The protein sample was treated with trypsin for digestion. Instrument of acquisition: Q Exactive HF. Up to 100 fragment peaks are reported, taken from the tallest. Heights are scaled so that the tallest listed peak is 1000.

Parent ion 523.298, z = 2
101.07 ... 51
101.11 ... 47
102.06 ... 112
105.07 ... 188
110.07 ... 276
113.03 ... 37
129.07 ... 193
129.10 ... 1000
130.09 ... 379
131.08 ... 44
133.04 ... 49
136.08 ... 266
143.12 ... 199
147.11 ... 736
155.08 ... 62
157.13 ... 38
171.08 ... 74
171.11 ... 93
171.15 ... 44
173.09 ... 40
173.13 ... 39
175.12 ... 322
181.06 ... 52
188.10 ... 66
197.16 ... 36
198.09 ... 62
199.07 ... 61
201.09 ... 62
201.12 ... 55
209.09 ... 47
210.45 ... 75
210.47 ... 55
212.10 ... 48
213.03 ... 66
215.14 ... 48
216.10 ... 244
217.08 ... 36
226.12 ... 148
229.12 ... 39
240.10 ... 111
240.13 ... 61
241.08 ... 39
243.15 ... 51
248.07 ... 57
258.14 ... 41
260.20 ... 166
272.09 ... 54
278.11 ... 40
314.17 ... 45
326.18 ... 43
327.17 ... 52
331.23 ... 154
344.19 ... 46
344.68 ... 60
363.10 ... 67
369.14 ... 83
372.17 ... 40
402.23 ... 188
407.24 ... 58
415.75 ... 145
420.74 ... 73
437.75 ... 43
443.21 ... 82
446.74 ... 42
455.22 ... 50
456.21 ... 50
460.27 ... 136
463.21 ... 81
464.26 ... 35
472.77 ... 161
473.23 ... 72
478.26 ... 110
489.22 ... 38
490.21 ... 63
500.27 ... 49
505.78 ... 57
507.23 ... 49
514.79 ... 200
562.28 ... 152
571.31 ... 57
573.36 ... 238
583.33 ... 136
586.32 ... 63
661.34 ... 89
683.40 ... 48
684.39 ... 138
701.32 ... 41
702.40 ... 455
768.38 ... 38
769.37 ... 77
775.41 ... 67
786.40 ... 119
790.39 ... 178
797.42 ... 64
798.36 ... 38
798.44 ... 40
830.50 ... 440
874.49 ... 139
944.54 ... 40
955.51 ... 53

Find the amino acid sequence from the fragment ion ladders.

The precursor ion at m/z 523.298 carries charge 2+, so its neutral mass is 1044.581 Da.

y ions read from the C-terminal end; the starting point is water plus a proton (19.018):
y1 147.11: +128.09 = K
y2 260.20: +113.09 = L/I
y3 331.23: +71.03 = A
y4 460.27: +129.04 = E
y5 573.36: +113.09 = L/I
y6 702.40: +129.04 = E
y7 830.50: +128.10 = K
y8 944.54: +114.04 = N
From: last y ion; to: whole peptide (MH+); difference: 101.05 = T

b ions in order from the N-terminus, measured from a proton (1.007):
b2 216.10: +215.09 = a gap that could be N + T, or Q + S
b3 344.19: +128.09 = K
b4 473.23: +129.04 = E
b5 586.32: +113.09 = L/I
b7 786.40: +200.08 = a gap that could be A + E
Subtracting water and the last b ion from MH+: 241.18 = a gap that could be K + L/I

Spectrum assigned to TNKEIEAIK (calc. 1044.582 Da). Telling L from I takes more than these masses.

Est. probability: 99%
Interpreted peaks:
  147.11 y1
  260.20 y2
  331.23 y3
  460.27 y4
  573.36 y5
  702.40 y6
  830.50 y7
  415.75 y7++
  944.54 y8
  472.77 y8++
  216.10 b2
  344.19 b3
  473.23 b4
  586.32 b5
  786.40 b7
  129.10 y1-H2O
  130.09 y1-NH3
  684.39 y6-H2O
  407.24 y7-NH3++
  464.26 y8-NH3++
  198.09 b2-H2O
  199.07 b2-NH3
  326.18 b3-H2O
  327.17 b3-NH3
  455.22 b4-H2O
  456.21 b4-NH3
  768.38 b7-H2O
  769.37 b7-NH3
  188.10 a2
  514.79 precursor-NH3++
  173.09 int(EA-CO)
  201.09 int(EA)
  240.13 int(KE-H2O)
  243.15 int(NK)
  258.14 int(KE)
  314.17 int(IEA)
  372.17 int(EIE)
  443.21 int(EIEA)
  500.27 int(KEIE)
  101.11 K immonium
  102.06 E immonium